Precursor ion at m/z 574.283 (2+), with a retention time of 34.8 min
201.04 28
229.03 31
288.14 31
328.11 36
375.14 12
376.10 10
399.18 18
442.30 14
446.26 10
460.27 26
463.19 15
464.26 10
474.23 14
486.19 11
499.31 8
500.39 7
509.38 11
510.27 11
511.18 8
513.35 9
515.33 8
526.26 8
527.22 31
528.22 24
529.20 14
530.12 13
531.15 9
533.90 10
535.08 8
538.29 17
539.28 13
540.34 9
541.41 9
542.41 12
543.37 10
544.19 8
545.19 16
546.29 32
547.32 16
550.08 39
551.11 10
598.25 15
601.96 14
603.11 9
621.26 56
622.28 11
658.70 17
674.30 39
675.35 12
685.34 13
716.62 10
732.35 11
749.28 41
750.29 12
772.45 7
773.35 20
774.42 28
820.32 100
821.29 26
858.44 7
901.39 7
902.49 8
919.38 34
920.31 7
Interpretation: DLVAQASSGS[Formyl]GK (moderate)
Neutral mass: 1146.551 Da
Fragment matches:
| m/z | ion |
|---|---|
| 201.04 | a2 |
| 229.03 | b2 |
| 328.11 | b3 |
| 375.14 | y8(2+) |
| 376.10 | y4 |
| 399.18 | b4 |
| 460.27 | y10(2+) |
| 463.19 | y5 |
| 499.31 | a5 |
| 527.22 | b5 |
| 550.08 | y6 |
| 551.11 | y6+i |
| 598.25 | b6 |
| 621.26 | y7 |
| 622.28 | y7+i |
| 685.34 | b7 |
| 749.28 | y8 |
| 750.29 | y8+i |
| 772.45 | b8 |
| 820.32 | y9 |
| 821.29 | y9+i |
| 901.39 | y10-H2O |
| 919.38 | y10 |
| 920.31 | y10+i |

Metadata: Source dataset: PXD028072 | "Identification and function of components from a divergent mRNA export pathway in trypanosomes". The biological source of the sample is Trypanosoma cruzi Dm28c. Affinity-purified proteins were run into 4–12% NuPAGE gel, silver-stained, excised and digested in-gel with trypsin; peptides were analysed by nano LC-MS/MS on C18 with an Orbitrap (data-dependent CID). The sample: strain: Dm28c; treatment: pull-down bait TcSub2. The enzyme used for digestion was trypsin. Which instrument? LTQ Orbitrap XL ETD. Low-resolution MS/MS; allow 0.5 m/z on fragment masses.